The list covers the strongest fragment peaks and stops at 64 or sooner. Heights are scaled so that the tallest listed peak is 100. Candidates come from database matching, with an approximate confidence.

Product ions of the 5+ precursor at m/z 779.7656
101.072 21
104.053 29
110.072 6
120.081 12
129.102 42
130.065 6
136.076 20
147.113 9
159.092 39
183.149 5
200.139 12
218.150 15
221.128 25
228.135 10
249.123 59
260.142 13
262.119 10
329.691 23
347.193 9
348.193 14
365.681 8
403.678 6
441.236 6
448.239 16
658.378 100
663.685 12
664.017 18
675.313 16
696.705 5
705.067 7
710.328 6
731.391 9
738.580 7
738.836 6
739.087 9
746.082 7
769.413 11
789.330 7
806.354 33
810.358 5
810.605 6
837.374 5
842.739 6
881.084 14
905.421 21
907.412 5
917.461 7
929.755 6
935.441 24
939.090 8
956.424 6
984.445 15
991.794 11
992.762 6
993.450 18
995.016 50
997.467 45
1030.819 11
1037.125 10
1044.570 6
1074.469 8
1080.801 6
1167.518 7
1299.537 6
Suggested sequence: MKAETNMVWYDWMRPSHAQLHSDYMQPLTEAK
Est. probability: 99%
Alternative assignments: n/a
PTMs: none
Chemical formula: C172H256N46O50S4
Calculated mass: 3893.7786 Da
Intensity explained: 60%
Source protein: Xaa-Pro aminopeptidase 3 (XPNPEP3, Q9NQH7)
Residues: 195-226
Taxon: Homo sapiens
Order taken from the database: M1-K2, A3-N6, W12-L20, H21-D23, P27-L28
Ions assigned:
147.11 → y1
218.15 → y2
347.19 → y3
448.24 → y4
658.38 → y6
329.69 → y6(2+)
710.33 → y12(2+)
842.74 → y21(3+)
881.08 → y22(3+)
935.44 → y23(3+)
997.47 → y24(3+)
260.14 → b2
675.31 → b6
806.35 → b7
403.68 → b7(2+)
905.42 → b8
939.09 → b23(3+)
993.45 → b24(3+)
1037.13 → b25(3+)
129.10 → y1-18
200.14 → y2-18
769.41 → y7-17
789.33 → b7-17
1074.47 → b9-17
441.24 → int PLTE
101.07 → imm Q
104.05 → imm M
110.07 → imm H
136.08 → imm Y
159.09 → imm W

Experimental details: The sample was taken from Homo sapiens. Recorded for this sample: strain: HEK293T; medium: DMEM with 10% fetal calf serum and 2 mM glutamine; method: Q Exactive, HCD, label-free. enzyme=trypsin. Fragmentation mode: HCD.